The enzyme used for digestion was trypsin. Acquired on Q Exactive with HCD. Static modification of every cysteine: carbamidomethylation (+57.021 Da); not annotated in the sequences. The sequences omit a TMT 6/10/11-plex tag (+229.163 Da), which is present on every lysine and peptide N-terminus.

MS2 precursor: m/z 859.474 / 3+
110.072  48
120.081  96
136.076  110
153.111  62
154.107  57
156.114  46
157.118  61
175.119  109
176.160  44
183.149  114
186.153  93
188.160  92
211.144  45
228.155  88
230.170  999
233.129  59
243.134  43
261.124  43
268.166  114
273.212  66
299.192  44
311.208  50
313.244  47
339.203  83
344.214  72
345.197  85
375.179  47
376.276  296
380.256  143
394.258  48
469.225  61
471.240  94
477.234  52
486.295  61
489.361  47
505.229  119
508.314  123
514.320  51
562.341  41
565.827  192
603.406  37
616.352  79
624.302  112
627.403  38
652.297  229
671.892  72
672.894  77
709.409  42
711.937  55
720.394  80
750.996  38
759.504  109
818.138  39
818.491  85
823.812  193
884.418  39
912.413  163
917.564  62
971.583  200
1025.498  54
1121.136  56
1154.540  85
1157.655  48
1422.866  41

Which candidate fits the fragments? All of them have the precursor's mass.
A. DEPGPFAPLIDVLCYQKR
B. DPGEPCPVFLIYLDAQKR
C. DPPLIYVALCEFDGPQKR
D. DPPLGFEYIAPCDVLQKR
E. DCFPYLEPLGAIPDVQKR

Answer: E

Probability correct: 99%
Ions assigned: 230.170 [tag ion], 652.297 [b3], 971.583 [y6], 912.413 [b5], 380.256 [y4^2], 505.229 [b2], 268.166 [internal PLG], 624.302 [a3], 136.076 [imm Y], 759.504 [y4], 175.119 [y1], 120.081 [imm F], 345.197 [b1], 1154.540 [b7], 339.203 [internal PLGA], 486.295 [y6^2], 711.937 [y11^2], 1025.498 [b6], 477.234 [a2], 1422.866 [y11], 884.418 [a5]